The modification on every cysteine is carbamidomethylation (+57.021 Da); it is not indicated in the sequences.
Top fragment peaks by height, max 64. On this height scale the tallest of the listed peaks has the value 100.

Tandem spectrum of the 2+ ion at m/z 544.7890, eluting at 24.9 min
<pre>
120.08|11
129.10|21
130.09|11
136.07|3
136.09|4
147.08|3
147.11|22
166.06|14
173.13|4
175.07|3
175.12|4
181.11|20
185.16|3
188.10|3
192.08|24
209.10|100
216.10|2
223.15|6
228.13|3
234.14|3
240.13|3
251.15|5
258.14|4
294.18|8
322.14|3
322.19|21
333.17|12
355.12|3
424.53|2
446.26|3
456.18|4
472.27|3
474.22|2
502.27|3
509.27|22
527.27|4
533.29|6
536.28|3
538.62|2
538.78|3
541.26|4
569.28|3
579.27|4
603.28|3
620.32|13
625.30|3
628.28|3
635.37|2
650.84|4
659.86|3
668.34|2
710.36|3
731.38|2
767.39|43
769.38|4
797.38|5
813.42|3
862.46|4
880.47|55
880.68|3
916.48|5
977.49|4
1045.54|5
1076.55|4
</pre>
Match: AHIFSSLGEK
P(correct): 99%
Alternatives: none in contention
Mods: none
Chemical formula: C49H77N13O15
Monoisotopic mass: 1087.5662 Da
Backbone bonds with an ion: 9 of 9
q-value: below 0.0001
Source protein: Vacuolar protein sorting-associated protein 16 homolog (vps-16, Q11182)
Protein positions: 112-121
Observed mass: 1087.563 Da
Matched peaks:
<pre>
120.08|11 Imm-F
129.10|21 y1-18
130.09|11 y1-17
136.07|3 none
136.09|4 none
147.08|3 int SS-28
147.11|22 y1
166.06|14 none
173.13|4 none
175.07|3 int SS
175.12|4 none
181.11|20 a2
185.16|3 none
188.10|3 none
192.08|24 none
209.10|100 b2
216.10|2 none
223.15|6 int HI-28
228.13|3 none
234.14|3 none
240.13|3 none
251.15|5 int HI
258.14|4 y2-18
294.18|8 none
322.14|3 none
322.19|21 b3
333.17|12 y3
355.12|3 none
424.53|2 none
446.26|3 y4
456.18|4 none
472.27|3 none
474.22|2 none
502.27|3 none
509.27|22 y9^2+
527.27|4 none
533.29|6 y5
536.28|3 precursor-17^2+
538.62|2 none
538.78|3 none
541.26|4 none
569.28|3 none
579.27|4 none
603.28|3 none
620.32|13 y6
625.30|3 b6-18
628.28|3 none
635.37|2 none
650.84|4 none
659.86|3 none
668.34|2 none
710.36|3 none
731.38|2 none
767.39|43 y7
769.38|4 none
797.38|5 none
813.42|3 b8
862.46|4 y8-18
880.47|55 y8
880.68|3 none
916.48|5 none
977.49|4 none
1045.54|5 none
1076.55|4 none
</pre>

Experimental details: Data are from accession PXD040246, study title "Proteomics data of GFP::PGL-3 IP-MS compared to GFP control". The sample material stems from Caenorhabditis elegans. Experimental condition: material: embryos; treatment: heat stress (26 °C); extract: GFP-Trap immunoprecipitation. The enzyme used for digestion was trypsin. Fragmentation by HCD; spectra measured on Orbitrap Exploris 480.